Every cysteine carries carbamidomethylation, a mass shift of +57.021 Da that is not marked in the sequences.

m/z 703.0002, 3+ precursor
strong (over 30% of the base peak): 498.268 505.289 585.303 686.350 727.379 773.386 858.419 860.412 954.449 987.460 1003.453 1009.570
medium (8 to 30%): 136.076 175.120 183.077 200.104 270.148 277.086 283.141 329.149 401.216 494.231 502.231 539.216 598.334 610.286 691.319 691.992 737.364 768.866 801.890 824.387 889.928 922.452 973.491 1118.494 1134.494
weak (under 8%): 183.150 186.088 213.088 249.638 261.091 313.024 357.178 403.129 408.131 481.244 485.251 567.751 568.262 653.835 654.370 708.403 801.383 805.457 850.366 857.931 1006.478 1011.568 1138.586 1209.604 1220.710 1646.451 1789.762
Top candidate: RAQELEMEM[Oxidation]LSSTSPPER
Assignment confidence: very strong, 98%
Competing matches: none
Elemental formula: C85H143N25O33S2
Monoisotopic mass: 2105.9722 Da
Share of listed intensity explained: 53%
Backbone bonds with an ion: 13 of 17
Protein's organism: Homo sapiens
Measured neutral mass: 2105.979 Da
Stretches of unproven order: R1-E4, P16-E17
Fragment matches: y8 860.412, y4 498.268, b8 987.460, y6 686.350, y7 773.386, y5 585.303, b6 727.379, b7 858.419, AQ internal 200.104, y9 973.491, b9 1134.494, b8^2 494.231, EM[Oxidation] internal 277.086, y1 175.120, y3 401.216, b5 598.334, AQE internal 329.149, EM internal 261.091, b9^2 567.751, y4^2 249.638, b4 485.251, y4-NH3 481.244

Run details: Species of origin: Homo sapiens. Proteins were proteolysed with trypsin. Which fragmentation method? HCD.